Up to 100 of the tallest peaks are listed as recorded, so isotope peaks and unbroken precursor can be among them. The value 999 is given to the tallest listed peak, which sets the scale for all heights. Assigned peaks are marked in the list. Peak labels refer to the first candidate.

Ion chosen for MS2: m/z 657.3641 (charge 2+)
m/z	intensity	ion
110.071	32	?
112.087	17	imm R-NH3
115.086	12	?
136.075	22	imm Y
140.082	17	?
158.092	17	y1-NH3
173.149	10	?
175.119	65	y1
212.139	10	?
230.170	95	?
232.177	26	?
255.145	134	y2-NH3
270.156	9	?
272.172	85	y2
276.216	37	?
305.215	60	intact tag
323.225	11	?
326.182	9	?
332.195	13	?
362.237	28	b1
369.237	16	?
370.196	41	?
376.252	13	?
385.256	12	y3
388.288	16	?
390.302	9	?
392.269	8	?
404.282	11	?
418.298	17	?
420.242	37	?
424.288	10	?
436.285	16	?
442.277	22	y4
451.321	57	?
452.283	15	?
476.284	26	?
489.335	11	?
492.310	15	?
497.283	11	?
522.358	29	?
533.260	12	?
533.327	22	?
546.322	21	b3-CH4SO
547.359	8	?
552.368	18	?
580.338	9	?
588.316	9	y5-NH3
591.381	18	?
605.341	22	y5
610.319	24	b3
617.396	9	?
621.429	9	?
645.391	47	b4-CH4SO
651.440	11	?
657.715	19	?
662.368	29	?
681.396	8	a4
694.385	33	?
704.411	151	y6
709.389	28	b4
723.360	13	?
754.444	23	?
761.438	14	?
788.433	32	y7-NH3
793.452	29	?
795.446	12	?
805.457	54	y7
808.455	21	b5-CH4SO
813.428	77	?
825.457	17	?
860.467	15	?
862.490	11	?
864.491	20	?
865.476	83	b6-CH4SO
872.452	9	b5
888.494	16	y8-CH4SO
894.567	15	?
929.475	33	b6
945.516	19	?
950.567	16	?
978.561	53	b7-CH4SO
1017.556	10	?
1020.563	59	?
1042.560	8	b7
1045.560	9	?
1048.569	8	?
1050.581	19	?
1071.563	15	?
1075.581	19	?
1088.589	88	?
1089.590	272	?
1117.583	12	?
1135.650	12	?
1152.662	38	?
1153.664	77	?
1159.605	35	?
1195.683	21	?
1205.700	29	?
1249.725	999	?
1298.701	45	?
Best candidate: [TMTpro]-GM[Oxidation]TVYGLPR
Confidence: 99%
Chemical formula: C52[13C]7H97N13[15N]2O16S; Matched intensity: 27%; Bond coverage: 8 of 8; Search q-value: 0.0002; Taxon: Mus musculus; Neutral mass: 1312.714 Da; Order taken from the database: none

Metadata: The sample originates from Mus musculus. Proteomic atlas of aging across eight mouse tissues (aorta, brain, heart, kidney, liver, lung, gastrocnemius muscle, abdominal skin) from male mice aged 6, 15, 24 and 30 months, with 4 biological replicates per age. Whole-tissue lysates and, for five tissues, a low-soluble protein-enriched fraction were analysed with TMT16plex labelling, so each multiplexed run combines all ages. Experimental condition: strain: C57BL/6J; genotype: wild type; mixed in run: ages 6, 15, 24 and 30 months. Enzyme: trypsin. Spectra from Orbitrap Fusion Lumos.